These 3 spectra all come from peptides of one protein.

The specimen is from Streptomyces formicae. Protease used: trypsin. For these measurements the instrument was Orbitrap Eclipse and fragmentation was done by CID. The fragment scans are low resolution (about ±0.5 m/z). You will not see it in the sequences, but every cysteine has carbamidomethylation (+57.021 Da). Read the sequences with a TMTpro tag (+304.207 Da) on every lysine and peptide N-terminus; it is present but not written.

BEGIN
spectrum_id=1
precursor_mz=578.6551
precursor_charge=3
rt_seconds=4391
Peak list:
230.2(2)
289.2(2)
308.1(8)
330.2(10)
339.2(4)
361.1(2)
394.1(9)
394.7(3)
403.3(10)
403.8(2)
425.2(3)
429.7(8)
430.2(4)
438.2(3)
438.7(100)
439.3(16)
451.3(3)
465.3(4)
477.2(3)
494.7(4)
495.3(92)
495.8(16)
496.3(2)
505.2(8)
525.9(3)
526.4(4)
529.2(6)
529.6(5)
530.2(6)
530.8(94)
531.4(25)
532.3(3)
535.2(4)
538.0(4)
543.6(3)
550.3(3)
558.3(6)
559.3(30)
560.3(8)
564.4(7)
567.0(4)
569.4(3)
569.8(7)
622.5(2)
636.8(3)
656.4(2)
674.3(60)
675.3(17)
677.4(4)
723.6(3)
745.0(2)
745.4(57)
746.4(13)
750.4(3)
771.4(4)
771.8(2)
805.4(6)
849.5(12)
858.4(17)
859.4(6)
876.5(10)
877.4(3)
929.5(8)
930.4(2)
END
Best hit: ATVTQALADPTWR
Match confidence: 99%
Annotated peaks: b5^2+ (403.3), b6^2+ (438.7), y8^2+ (465.3), b2 (477.2), b7^2+ (495.3), b8^2+ (530.8), b3-H2O (558.3), y4 (559.3), y4 13C (560.3), b10^2+ (636.8), y5 (674.3), y5 13C (675.3), b4 (677.4), y6 (745.4), y6 13C (746.4), b5 (805.4), y7 (858.4), y7 13C (859.4), b6 (876.5), b6 13C (877.4), y8 (929.5), y8 13C (930.4)

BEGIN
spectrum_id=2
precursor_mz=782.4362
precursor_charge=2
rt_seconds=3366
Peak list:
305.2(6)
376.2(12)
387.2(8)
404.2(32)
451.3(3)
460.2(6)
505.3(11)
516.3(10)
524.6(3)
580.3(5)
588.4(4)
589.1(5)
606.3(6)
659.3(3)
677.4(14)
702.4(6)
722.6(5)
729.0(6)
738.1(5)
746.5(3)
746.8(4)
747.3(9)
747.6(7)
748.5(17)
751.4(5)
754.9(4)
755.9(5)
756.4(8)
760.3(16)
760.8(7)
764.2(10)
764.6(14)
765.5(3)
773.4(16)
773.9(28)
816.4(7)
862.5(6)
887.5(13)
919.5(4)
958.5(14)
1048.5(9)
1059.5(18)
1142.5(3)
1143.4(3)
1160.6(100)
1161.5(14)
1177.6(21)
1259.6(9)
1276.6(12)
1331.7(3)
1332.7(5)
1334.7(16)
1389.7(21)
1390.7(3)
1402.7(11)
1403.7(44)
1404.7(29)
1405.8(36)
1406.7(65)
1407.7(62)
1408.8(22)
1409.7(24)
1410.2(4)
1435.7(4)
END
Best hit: VTTAANGEEVLR
Match confidence: 99%
Annotated peaks: a1 (376.2), y3 (387.2), b1 (404.2), b2 (505.3), y4 (516.3), b3-H2O (588.4), b3 (606.3), b4-H2O (659.3), b4 (677.4), y6 (702.4), b5 (748.5), prec-H2O^2+ (773.4), y7 (816.4), b6 (862.5), y8 (887.5), b7 (919.5), y9 (958.5), b8 (1048.5), y10 (1059.5), y11-H2O (1142.5), y11-H2O 13C (1143.4), y11 (1160.6), y11 13C (1161.5), b9 (1177.6), b10-NH3 (1259.6), b10 (1276.6), b11 (1389.7), b11 13C (1390.7)

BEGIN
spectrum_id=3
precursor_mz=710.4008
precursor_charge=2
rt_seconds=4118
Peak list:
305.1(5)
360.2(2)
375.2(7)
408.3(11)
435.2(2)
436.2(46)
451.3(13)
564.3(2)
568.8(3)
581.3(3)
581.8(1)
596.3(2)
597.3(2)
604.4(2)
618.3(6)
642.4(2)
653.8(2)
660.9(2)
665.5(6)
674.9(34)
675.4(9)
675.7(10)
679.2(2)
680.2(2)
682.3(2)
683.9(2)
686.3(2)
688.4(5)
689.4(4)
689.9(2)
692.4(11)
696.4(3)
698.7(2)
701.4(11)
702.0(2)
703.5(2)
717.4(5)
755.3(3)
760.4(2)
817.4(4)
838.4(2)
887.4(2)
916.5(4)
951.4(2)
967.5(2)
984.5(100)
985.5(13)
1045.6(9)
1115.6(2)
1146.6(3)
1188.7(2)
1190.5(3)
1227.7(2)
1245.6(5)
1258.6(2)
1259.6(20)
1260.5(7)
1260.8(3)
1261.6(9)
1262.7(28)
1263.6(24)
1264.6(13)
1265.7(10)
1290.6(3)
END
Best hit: MPGLGGVETVR
Match confidence: 99%
Annotated peaks: y3 (375.2), a1 (408.3), b1 (436.2), y6-H2O (642.4), a4 (675.4), prec-H2O^2+ (701.4), y7 (717.4), b5 (760.4), b6 (817.4), b7 (916.5), y10-NH3 (967.5), y10 (984.5), y10 13C (985.5), b8 (1045.6), b9 (1146.6), b10-H2O (1227.7), b10 (1245.6)

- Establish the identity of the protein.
  DNA-binding response regulator, LuxR family (KY5_4856, A0A291QEG1).

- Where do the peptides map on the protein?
  VTTAANGEEVLR (30-41), MPGLGGVETVR (57-67), ATVTQALADPTWR (113-125).

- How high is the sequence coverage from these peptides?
  The peptides cover 36 of the 203 residues, i.e. 18%.